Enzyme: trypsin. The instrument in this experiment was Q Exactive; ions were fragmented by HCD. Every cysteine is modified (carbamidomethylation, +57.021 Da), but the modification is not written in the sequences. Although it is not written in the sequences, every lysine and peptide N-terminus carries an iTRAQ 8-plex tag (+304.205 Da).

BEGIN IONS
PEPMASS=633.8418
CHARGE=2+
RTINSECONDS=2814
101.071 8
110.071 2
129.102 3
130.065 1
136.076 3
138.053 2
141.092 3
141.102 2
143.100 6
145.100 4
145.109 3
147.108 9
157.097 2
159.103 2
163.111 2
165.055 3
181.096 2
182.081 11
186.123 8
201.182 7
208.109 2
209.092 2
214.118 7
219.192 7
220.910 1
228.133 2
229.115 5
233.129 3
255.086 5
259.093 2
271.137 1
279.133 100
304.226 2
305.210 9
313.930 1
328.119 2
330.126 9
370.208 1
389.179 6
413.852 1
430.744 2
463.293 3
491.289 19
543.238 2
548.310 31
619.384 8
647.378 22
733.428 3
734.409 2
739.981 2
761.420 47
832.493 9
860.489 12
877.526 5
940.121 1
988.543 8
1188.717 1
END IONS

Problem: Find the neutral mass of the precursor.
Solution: A neutral mass of 1265.669 Da follows from (m/z − 1.00728) × 2.

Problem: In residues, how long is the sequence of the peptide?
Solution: It contains 8 residues.

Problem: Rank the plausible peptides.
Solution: WGVNVQPY 0.99

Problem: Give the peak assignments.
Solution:
- y1, 182.081
- y2, 279.133
- b1, 491.289
- b2, 548.310
- b3, 647.378
- b4, 761.420
- b5, 860.489
- b6, 988.543
- y3-H2O, 389.179
- a1, 463.293
- a3, 619.384
- a4, 733.428
- a5, 832.493
- int(GV-CO), 129.102
- int(GV), 157.097
- int(VN-CO), 186.123
- int(VN), 214.118
- int(VQ), 228.133
- int(GVN), 271.137
- int(GVNV), 370.208
- imm Q, 101.071
- imm Y, 136.076
- cleaved tag, 305.210

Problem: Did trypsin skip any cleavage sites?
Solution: Count: 0.